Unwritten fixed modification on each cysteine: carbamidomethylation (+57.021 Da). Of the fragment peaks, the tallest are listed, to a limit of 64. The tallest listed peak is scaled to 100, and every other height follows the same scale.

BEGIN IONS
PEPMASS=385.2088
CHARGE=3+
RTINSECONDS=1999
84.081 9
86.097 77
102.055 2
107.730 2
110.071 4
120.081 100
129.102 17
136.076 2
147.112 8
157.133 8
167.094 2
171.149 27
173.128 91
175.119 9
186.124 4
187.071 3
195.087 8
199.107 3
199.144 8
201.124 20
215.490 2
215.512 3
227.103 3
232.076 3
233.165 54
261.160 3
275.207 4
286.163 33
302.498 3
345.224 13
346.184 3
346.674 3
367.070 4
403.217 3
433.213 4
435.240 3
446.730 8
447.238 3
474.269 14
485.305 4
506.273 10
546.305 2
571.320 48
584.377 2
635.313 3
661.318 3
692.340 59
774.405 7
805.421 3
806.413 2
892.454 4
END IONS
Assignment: FISLGEACKK at M+1, probability 0.90 / TVTTASMITTK, probability 0.05
Elemental formula: C51H85N13O15S
Calculated monoisotopic mass: 1151.6009 Da
Bond coverage: 8 of 9
Annotated peaks (best match): [(147.112, "y1"), (275.207, "y2"), (435.240, "y3"), (506.273, "y4"), (635.313, "y5"), (692.340, "y6"), (346.674, "y6++"), (805.421, "y7"), (403.217, "y7++"), (892.454, "y8"), (446.730, "y8++"), (261.160, "b2"), (129.102, "y1-H2O"), (233.165, "a2"), (173.128, "internal-IS-CO"), (187.071, "internal-GE"), (201.124, "internal-IS"), (232.076, "internal-AC"), (84.081, "imm(K-NH3)"), (86.097, "imm(L/I)"), (102.055, "imm(E)"), (120.081, "imm(F)")]

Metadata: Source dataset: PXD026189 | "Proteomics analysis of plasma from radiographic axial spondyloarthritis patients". The specimen is from Homo sapiens. Recorded for this sample: material: depleted plasma; time: baseline; treatment: none (pre-treatment); clinical group: axial spondyloarthritis, non-responder. The proteins had been digested by trypsin. What were the spectra measured on? Q Exactive HF.